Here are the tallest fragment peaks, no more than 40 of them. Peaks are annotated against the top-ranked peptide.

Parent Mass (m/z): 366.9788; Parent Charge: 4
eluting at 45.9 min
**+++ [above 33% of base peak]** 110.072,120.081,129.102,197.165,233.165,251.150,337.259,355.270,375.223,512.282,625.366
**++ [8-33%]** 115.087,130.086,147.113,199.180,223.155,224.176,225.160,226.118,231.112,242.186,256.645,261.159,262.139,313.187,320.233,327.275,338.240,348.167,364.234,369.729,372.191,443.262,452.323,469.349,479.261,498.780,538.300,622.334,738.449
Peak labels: 147.113: y1 +K | 262.139: y2 +D | 375.223: y3 +L | 512.282: y4 +H | 256.645: y4^2 | 625.366: y5 +L | 313.187: y5^2 | 738.449: y6 +L | 369.729: y6^2 | 443.262: y7^2 +F | 242.186: b2 +KL | 355.270: b3 +L | 452.323: b4 +P | 129.102: y1-18 | 130.086: y1-17 | 498.780: y8-17^2 | 224.176: b2-18 | 225.160: b2-17 | 337.259: b3-18 | 338.240: b3-17 | 327.275: a3 | 223.155: int LH-28 | 226.118: int PQ | 233.165: int FL-28 | 251.150: int LH | 261.159: int FL | 364.234: int LLH | 479.261: int LHLD | 110.072: imm. H | 120.081: imm. F
Peptide call: KLLPQFLLHLDK
Reliability: 99%
Other contenders: -
Formula: C71H117N17O16
Mass error: -0.2 ppm
Intensity explained: 85%
Bond coverage: 10 of 11
Species: Homo sapiens
Observed mass: 1463.886 Da
Order taken from the database: K1-L2

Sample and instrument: The sample was prepared from Homo sapiens. The fragments were produced by HCD.